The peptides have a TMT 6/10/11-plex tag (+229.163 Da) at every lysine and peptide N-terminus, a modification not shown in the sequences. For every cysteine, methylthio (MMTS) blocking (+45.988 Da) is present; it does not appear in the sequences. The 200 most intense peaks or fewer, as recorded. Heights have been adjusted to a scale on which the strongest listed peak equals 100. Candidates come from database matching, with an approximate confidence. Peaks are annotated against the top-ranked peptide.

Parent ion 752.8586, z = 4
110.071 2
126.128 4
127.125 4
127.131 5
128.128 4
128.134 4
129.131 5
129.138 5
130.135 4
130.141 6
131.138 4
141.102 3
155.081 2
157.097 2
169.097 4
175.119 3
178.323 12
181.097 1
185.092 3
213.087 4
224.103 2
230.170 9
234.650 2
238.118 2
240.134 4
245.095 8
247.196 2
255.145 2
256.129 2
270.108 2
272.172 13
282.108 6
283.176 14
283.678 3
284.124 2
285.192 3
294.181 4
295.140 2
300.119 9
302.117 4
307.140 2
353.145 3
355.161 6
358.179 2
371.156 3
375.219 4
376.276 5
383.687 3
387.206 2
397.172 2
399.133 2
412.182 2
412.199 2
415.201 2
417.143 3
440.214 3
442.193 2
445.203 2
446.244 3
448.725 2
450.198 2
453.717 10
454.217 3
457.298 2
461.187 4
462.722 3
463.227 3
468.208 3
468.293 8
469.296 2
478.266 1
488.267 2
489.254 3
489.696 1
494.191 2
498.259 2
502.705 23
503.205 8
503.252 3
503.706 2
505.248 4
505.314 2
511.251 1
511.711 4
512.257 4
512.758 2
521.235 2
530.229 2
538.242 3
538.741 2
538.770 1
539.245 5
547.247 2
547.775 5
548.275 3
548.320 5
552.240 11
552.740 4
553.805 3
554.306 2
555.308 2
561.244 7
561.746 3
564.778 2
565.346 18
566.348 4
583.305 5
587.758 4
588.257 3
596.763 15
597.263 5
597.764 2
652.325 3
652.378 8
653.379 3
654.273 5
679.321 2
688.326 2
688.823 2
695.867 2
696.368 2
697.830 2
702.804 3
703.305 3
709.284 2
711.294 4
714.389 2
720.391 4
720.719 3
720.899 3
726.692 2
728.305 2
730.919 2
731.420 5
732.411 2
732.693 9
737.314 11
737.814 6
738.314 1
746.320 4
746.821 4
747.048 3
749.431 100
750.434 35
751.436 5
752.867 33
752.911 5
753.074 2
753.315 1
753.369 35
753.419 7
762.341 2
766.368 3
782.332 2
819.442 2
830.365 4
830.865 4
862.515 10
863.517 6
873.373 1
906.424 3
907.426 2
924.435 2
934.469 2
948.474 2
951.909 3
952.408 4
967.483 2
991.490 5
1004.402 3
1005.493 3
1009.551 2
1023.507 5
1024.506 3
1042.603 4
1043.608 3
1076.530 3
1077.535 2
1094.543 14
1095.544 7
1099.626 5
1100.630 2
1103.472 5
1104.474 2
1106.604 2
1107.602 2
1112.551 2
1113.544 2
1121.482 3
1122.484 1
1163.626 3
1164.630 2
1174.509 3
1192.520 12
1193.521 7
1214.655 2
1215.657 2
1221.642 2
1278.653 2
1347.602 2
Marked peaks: 175.12 y1, 272.17 y2, 468.29 y4, 234.65 y4 2+, 565.35 y5, 283.18 y5 2+, 652.38 y6, 749.43 y7, 375.22 y7 2+, 862.52 y8, 1009.55 y9, 1106.60 y10, 553.81 y10 2+, 1163.63 y11, 1278.65 y12, 446.24 b2, 583.31 b3, 461.19 b6 2+, 511.71 b7 2+, 1121.48 b8, 561.24 b8 2+, 1192.52 b9, 596.76 b9 2+, 702.80 b11 2+, 746.32 b12 2+, 830.37 b14 2+, 951.91 b17 2+, 255.15 y2-NH3, 548.32 y5-NH3, 731.42 y7-H2O, 732.41 y7-NH3, 1042.60 y10-CH4SO, 1099.63 y11-CH4SO, 1214.66 y12-CH4SO, 652.33 b4-H3PO4, 766.37 b5-H3PO4, 383.69 b5-H3PO4 2+, 412.20 b6-H3PO4 2+, 924.44 b7-H3PO4, 1004.40 b7-H2O, 462.72 b7-H3PO4 2+, 502.71 b7-H2O 2+, 1023.51 b8-H3PO4, 1103.47 b8-H2O, 512.26 b8-H3PO4 2+, 552.24 b8-H2O 2+, 1094.54 b9-H3PO4, 1174.51 b9-H2O, 547.78 b9-H3PO4 2+, 587.76 b9-H2O 2+, 737.31 b12-H2O 2+, 141.10 internal-AP-CO, 155.08 internal-GP, 157.10 internal-SP-CO, 169.10 internal-AP, 185.09 internal-SP, 213.09 internal-PD, 238.12 internal-SPA-H2O, 240.13 internal-PAA, 245.10 internal-PM[+15.9949], 256.13 internal-SPA, 270.11 internal-DGP, 282.11 internal-PDS-H2O, 284.12 internal-APD, 294.18 internal-PPV, 300.12 internal-PDS, 302.12 internal-GPM[+15.9949], 355.16 internal-PAAD, 358.18 internal-PM[+15.9949]L, 371.16 internal-APDS, 397.17 internal-PDSP, 412.18 internal-PAADG, 415.20 internal-GPM[+15.9949]L, 417.14 internal-DGPM[+15.9949], 468.21 internal-PDSPA, 478.27 internal-PSPPV, 539.25 internal-PDSPAA, 110.07 Imm-H, 230.17 whole tag, 126.13 tag reporter, 127.13 tag reporter, 127.13 tag reporter, 128.13 tag reporter, 128.13 tag reporter, 129.13 tag reporter, 129.14 tag reporter, 130.14 tag reporter, 130.14 tag reporter, 131.14 tag reporter, 283.68 y5 2+ isotope, 463.23 b7-H3PO4 2+ isotope, 469.30 y4 isotope, 503.21 b7-H2O 2+ isotope, 503.71 b7-H2O 2+ 2nd isotope, 512.76 b8-H3PO4 2+ isotope, 548.28 b9-H3PO4 2+ isotope, 552.74 b8-H2O 2+ isotope, 554.31 y10 2+ isotope, 561.75 b8 2+ isotope, 566.35 y5 isotope, 588.26 b9-H2O 2+ isotope, 597.26 b9 2+ isotope, 597.76 b9 2+ 2nd isotope, 653.38 y6 isotope, 703.31 b11 2+ isotope, 737.81 b12-H2O 2+ isotope, 738.31 b12-H2O 2+ 2nd isotope, 746.82 b12 2+ isotope, 750.43 y7 isotope, 751.44 y7 2nd isotope, 830.87 b14 2+ isotope, 863.52 y8 isotope, 952.41 b17 2+ isotope, 1024.51 b8-H3PO4 isotope, 1043.61 y10-CH4SO isotope, 1095.54 b9-H3PO4 isotope, 1100.63 y11-CH4SO isotope, 1104.47 b8-H2O isotope, 1107.60 y10 isotope, 1122.48 b8 isotope, 1164.63 y11 isotope, 1193.52 b9 isotope, 1215.66 y12-CH4SO isotope
Peptide call: SEHS[+79.9663]NGTVAPDSPAADGPM[+15.9949]LPSPPVPR (99%)
Backbone bonds with an ion: 20 of 26
Protein match: Junctophilin-2 (Jph2, Q9ET78)
Species: Mus musculus
Measured neutral mass: 3007.405 Da
Order not fixed by the main ion series: S1-E2, S4-G6, P10-D11, P13-A14, P24-V25

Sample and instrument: The sample derives from Mus musculus. Recorded for this sample: strain: C57BL/6J; material: quadriceps muscle; extract: TiO2 phosphopeptide enrichment (acetyl-lysine flow-through); sex: male; mixed groups: young, aged, aged + Corylin, pooled reference. Digestion enzyme: trypsin. Acquired on Orbitrap Fusion Lumos.